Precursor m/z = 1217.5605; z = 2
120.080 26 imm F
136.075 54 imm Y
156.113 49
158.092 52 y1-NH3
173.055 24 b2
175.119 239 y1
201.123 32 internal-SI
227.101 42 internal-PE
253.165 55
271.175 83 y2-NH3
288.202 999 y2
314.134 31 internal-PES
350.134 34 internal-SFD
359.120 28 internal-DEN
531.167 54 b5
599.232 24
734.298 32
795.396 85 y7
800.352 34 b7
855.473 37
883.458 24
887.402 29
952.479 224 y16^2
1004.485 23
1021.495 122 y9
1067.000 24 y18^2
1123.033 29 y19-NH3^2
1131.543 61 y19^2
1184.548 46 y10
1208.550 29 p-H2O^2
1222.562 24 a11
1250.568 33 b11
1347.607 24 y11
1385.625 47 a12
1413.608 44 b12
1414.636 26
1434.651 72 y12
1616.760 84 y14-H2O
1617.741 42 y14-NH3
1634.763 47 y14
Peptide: GDENDIRSISYYPESASFDLR [0.99]
Molecular formula: C105H156N28O39 | Share of listed intensity explained: 90% | Bonds covered: 11 of 20 | Measured neutral mass: 2433.106 Da

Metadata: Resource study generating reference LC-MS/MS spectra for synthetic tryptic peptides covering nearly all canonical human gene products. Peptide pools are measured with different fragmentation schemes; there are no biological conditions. Sample details: run type: standard. Fragmentation was carried out by HCD. The sample consists of synthetic peptides.